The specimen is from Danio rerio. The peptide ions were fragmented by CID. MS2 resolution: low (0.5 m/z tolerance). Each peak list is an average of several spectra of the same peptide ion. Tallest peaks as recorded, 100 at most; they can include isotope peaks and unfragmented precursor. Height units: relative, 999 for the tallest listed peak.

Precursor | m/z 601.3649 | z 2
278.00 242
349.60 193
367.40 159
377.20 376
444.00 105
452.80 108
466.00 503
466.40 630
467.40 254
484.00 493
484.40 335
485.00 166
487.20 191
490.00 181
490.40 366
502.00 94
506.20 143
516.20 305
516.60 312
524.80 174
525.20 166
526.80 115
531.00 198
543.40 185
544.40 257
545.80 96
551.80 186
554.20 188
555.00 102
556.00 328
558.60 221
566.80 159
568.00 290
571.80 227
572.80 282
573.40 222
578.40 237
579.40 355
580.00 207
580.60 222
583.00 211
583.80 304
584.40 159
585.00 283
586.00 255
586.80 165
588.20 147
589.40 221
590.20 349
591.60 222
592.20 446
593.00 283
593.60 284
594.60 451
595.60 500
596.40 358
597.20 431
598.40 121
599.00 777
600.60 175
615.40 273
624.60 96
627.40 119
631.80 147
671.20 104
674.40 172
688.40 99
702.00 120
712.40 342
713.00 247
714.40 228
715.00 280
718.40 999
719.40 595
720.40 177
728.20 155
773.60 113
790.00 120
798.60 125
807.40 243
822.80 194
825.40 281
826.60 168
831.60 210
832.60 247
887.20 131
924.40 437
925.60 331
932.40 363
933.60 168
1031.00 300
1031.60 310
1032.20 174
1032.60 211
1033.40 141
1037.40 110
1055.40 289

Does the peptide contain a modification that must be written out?
No modification to report.

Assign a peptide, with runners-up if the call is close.
AVVTLLDLVMK
Estimated confidence: high, 99%
Alternative assignments: n/a

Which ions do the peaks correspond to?
| m/z | ion |
|---|---|
| 718.40 | y6 |
| 719.40 | y6 13C |
| 592.20 | p-H2O²⁺ |
| 924.40 | b9 |
| 597.20 | b6 |
| 377.20 | y3 |
| 490.40 | y4 |
| 932.40 | y8 |
| 579.40 | b6-H2O |
| 712.40 | b7 |
| 484.40 | b5 |
| 925.60 | b9 13C |
| 516.60 | y9²⁺ |
| 1031.60 | y9 |
| 825.40 | b8 |
| 807.40 | b8-H2O |
| 278.00 | y2 |
| 831.60 | y7 |
| 826.60 | b8 13C |
| 933.60 | y8 13C |

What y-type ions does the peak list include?
y2, y3, y4, y6, y7, y8 and y9.